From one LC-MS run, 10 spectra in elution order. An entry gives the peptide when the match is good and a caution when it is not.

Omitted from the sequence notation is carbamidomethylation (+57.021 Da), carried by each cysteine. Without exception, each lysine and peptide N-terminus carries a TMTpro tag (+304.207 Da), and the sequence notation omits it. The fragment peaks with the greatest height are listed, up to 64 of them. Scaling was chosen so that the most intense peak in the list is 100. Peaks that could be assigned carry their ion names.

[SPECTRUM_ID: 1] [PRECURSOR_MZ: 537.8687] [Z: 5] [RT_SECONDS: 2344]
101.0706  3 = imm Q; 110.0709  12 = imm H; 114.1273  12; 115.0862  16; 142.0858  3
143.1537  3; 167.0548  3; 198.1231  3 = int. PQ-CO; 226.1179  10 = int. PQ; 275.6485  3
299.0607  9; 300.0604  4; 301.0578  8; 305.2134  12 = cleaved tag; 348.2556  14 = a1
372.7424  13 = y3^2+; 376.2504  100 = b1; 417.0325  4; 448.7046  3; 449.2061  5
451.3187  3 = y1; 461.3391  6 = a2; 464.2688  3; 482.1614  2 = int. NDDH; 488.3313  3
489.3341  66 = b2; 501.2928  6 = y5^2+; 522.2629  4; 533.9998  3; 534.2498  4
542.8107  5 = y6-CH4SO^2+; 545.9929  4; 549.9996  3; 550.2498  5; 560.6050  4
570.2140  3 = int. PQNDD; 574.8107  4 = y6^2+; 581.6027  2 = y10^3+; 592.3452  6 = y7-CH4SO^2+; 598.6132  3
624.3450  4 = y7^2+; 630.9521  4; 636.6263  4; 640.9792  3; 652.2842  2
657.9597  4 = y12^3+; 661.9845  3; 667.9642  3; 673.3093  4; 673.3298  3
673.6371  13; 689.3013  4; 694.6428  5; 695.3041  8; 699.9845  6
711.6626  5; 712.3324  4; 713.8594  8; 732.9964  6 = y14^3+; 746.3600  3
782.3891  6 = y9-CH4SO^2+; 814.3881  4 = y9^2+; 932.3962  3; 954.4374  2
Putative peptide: ALPQNDDHY[Phospho]VM[Oxidation]QEHRK (prob. 99%)
Mods: phosphorylation on Y9 and oxidation on M11
Elemental formula: C100[13C]14H180N29[15N]4O37PS
Matched intensity: 60%
Species: Homo sapiens

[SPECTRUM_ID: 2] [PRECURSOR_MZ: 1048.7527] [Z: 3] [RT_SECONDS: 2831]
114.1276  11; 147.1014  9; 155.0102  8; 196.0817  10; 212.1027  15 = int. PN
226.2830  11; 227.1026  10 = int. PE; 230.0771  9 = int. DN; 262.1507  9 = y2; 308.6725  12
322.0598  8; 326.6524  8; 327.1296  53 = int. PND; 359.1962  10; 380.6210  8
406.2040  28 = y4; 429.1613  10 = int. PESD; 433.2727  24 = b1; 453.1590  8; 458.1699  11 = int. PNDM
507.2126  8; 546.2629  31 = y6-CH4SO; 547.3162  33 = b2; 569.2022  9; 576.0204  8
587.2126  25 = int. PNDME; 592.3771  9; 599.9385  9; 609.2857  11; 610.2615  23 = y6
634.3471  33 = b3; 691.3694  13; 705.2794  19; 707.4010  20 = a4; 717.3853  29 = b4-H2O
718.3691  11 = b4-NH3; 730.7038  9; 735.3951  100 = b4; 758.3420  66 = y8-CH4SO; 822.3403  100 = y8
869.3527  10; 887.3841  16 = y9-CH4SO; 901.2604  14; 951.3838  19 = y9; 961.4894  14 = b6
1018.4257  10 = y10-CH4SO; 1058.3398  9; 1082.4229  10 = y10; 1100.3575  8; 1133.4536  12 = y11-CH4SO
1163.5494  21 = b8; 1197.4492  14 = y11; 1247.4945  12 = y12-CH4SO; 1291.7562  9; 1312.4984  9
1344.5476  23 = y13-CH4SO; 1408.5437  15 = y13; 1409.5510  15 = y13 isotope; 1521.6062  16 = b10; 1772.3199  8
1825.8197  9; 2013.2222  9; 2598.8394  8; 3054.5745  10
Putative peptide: QNSTPESDY[Phospho]DNTPNDMEPDGM[Oxidation]GSSR (prob. 95%)
Mods: phosphorylation on Y9 and oxidation on M21
Elemental formula: C115[13C]7H188N33[15N]2O56PS2
Matched intensity: 74%
Species: Homo sapiens

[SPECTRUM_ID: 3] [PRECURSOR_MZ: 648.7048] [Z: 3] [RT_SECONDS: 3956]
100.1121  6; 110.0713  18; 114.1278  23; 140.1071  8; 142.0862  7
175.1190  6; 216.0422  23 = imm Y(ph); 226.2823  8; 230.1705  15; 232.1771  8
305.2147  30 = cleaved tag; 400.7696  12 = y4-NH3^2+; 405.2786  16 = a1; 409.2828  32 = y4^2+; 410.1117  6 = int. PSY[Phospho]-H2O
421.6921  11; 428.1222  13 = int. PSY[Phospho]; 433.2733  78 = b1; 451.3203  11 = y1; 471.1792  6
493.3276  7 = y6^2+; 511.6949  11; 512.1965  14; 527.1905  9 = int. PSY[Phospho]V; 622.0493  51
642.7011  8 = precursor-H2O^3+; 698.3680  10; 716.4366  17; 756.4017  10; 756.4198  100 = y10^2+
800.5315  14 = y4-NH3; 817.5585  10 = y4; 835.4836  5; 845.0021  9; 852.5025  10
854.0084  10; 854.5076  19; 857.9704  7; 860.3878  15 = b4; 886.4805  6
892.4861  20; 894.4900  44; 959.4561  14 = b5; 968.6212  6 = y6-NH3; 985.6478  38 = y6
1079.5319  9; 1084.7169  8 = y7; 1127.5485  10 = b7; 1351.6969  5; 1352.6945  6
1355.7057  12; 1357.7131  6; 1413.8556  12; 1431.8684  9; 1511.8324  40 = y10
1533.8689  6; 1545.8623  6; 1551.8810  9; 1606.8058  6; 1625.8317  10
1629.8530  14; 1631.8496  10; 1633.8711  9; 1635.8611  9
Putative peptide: QPSY[Phospho]VPAPLRK (prob. 99%)
Mods: phosphorylation on Y4
Elemental formula: C74[13C]14H145N18[15N]4O24P
Matched intensity: 50%
Species: Homo sapiens

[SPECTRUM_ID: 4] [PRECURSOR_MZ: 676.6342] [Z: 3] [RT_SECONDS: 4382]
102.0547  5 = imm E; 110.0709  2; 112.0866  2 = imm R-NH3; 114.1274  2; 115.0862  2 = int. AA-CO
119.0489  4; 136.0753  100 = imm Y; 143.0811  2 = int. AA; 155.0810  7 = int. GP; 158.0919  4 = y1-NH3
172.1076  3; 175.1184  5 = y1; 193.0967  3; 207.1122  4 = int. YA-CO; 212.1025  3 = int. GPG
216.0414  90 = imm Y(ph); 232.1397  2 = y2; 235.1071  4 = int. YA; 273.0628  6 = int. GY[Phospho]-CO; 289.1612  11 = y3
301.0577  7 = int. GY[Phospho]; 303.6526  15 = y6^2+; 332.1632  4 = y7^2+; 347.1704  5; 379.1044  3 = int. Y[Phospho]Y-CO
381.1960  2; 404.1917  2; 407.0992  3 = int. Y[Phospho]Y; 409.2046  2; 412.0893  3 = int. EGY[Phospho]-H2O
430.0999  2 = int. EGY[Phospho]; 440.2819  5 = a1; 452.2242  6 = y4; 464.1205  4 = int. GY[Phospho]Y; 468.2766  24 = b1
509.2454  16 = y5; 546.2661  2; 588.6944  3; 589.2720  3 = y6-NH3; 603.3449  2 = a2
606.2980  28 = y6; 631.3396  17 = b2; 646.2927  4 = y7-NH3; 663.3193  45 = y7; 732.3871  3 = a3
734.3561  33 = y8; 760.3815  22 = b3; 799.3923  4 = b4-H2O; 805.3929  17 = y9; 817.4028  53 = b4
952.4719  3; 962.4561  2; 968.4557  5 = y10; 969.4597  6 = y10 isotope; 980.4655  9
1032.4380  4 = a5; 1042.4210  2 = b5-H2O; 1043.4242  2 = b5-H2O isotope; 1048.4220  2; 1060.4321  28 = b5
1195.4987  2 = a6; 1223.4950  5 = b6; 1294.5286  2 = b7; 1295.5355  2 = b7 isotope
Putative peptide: YYEGY[Phospho]YAAGPGYGGR (prob. 50%); or YYEGYY[Phospho]AAGPGYGGR (prob. 50%)
The peaks do not settle the modification site.
Species: Homo sapiens

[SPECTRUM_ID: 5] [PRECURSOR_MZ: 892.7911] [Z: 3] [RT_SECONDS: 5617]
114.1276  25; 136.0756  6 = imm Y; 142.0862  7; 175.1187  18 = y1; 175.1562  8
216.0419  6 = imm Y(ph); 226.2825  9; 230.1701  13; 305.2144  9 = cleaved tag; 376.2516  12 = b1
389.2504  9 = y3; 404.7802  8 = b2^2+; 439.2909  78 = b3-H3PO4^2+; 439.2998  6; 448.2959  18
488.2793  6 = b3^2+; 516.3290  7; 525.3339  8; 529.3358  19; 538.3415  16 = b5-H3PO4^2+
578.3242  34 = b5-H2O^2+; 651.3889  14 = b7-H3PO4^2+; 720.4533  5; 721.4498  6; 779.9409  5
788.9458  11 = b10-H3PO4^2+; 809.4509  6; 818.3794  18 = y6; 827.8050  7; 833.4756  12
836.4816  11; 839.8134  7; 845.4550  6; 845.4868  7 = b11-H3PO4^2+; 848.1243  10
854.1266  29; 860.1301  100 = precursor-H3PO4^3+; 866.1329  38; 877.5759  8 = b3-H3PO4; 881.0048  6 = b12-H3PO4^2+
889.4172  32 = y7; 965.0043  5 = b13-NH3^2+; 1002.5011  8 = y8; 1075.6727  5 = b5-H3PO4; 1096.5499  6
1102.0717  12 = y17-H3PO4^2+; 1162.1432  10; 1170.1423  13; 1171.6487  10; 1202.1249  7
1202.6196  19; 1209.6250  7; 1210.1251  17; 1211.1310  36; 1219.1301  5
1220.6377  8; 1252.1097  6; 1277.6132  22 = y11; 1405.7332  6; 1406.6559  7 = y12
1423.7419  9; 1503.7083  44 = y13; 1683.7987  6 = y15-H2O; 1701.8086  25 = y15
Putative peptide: AKS[Phospho]PTPESSTIASY[Phospho]VTLR (prob. 98%)
Mods: phosphorylation on S3 and phosphorylation on Y14
Elemental formula: C99[13C]14H190N24[15N]4O41P2
Matched intensity: 56%
Species: Homo sapiens

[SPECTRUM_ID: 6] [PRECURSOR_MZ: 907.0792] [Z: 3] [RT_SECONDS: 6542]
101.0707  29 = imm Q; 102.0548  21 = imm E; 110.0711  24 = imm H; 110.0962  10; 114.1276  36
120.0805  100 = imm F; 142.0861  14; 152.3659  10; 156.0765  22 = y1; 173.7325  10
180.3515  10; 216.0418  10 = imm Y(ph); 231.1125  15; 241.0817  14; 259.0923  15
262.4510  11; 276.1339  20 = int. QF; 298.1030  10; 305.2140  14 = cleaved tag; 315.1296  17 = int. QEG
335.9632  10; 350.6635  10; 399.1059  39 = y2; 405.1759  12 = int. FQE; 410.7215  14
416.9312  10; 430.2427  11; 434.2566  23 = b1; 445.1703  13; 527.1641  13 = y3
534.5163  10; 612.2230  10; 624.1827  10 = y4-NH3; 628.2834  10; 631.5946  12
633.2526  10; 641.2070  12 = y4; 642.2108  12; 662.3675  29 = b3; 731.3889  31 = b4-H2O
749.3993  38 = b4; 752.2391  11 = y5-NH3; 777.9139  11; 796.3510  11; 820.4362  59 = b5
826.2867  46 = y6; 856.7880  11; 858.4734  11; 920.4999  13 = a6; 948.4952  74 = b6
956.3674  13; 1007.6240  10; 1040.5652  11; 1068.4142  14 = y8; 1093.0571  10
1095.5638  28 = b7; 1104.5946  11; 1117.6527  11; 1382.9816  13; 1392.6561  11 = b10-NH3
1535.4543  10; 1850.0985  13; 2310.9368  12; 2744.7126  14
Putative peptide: ELDSAQFQEGLELEGQNQY[Phospho]H (prob. 99%)
Mods: phosphorylation on Y19
Elemental formula: C108[13C]7H173N28[15N]2O44P
Matched intensity: 61%
Species: Homo sapiens

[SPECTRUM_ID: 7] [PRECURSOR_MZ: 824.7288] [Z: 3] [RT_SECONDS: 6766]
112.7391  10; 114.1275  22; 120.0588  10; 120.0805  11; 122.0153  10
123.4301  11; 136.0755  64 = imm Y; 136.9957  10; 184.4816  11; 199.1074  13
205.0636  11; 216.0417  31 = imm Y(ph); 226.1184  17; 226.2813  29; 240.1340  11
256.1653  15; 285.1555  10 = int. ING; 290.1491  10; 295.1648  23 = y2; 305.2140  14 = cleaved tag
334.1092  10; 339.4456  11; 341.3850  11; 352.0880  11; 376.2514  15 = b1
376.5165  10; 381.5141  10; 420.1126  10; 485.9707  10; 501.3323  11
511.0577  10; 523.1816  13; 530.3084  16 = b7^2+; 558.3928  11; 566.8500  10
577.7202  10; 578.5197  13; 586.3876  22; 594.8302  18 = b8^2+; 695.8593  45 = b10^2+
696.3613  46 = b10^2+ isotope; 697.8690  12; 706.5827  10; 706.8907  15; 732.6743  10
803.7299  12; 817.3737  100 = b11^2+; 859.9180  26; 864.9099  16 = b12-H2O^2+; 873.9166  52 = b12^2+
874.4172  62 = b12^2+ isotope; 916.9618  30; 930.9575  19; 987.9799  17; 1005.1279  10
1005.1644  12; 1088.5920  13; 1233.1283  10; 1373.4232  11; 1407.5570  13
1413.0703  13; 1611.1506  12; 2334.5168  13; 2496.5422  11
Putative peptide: ARPITSEESDY[Phospho]LINGM[Oxidation]YL (prob. 90%)
Mods: phosphorylation on Y11 and oxidation on M16
Elemental formula: C99[13C]7H168N23[15N]2O38PS
Matched intensity: 44%
Species: Homo sapiens

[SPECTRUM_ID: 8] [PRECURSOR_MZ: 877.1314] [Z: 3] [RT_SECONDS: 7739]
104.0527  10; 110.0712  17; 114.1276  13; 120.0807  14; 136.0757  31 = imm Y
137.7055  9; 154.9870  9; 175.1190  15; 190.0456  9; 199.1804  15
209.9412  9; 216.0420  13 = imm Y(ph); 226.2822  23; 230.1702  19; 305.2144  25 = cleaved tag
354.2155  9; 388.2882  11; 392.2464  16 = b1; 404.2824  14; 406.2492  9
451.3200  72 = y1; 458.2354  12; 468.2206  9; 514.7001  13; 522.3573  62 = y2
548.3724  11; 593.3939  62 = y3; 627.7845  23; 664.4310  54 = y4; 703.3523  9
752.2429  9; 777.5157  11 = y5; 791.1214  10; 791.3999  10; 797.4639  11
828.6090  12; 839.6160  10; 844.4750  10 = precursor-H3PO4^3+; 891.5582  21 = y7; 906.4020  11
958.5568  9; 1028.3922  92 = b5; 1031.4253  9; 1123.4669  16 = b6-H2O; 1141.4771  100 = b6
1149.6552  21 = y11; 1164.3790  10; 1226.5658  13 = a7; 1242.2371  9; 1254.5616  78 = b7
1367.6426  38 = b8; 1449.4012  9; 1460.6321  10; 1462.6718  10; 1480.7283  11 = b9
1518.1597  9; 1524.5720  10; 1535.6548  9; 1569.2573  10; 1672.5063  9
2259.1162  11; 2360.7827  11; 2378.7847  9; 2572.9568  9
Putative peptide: SY[Phospho]DYDLIIIGGGSGGLAAAK (prob. 60%); or SYDY[Phospho]DLIIIGGGSGGLAAAK (prob. 35%)
The peaks do not settle the modification site.
Species: Homo sapiens

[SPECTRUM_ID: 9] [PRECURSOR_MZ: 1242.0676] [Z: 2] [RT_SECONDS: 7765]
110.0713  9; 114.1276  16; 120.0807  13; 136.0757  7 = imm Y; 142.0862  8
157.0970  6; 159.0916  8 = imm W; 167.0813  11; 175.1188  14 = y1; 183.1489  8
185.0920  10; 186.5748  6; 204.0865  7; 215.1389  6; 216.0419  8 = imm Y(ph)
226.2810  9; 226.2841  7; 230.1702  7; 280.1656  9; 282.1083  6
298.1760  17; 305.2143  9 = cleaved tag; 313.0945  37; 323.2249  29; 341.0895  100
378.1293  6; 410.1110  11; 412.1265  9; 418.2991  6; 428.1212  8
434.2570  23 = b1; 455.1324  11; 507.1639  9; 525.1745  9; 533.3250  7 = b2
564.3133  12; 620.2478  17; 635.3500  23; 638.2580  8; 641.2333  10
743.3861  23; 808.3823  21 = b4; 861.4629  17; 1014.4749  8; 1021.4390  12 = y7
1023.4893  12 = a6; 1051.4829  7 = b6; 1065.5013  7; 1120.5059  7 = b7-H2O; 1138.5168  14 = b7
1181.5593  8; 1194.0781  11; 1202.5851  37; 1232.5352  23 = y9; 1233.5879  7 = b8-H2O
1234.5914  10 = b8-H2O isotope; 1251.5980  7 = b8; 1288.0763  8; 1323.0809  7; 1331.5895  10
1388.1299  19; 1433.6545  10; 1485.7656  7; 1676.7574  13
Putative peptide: EVCDGWSLPNPEYY[Phospho]TLR (prob. 50%); or EVCDGWSLPNPEY[Phospho]YTLR (prob. 50%)
The peaks do not settle the modification site.
Species: Homo sapiens

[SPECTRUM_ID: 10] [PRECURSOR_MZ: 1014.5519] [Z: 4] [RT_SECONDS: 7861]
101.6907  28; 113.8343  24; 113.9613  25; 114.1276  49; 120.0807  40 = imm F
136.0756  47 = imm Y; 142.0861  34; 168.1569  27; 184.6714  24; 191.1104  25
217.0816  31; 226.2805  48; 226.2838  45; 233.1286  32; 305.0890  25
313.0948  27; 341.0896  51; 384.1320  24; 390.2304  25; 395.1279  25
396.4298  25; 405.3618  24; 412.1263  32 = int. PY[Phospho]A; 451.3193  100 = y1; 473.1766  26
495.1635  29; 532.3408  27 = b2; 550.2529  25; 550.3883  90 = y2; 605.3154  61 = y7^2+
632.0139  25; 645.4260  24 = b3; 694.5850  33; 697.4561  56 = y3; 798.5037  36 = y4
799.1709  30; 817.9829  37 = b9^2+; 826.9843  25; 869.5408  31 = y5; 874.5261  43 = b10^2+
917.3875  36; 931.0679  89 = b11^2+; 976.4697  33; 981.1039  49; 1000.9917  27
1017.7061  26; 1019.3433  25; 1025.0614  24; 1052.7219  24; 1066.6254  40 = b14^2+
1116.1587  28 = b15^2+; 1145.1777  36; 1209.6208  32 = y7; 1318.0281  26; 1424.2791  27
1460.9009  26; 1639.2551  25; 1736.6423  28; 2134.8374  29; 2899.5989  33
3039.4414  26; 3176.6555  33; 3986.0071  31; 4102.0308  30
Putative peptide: NIILEEGKEILVGDVGQTVDDPY[Phospho]ATFVK (prob. 90%)
Mods: phosphorylation on Y23
Elemental formula: C162[13C]21H296N35[15N]6O58P
Matched intensity: 37%
Species: Homo sapiens

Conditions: The sample material stems from Homo sapiens. The sample: material: cultured cancer cells; medium: RPMI-1640 with 10% FBS; extract: phosphotyrosine peptide immunoprecipitation then Fe-NTA enrichment. Digestion: trypsin. Instrument used: Orbitrap Exploris 480. Fragmentation used: HCD.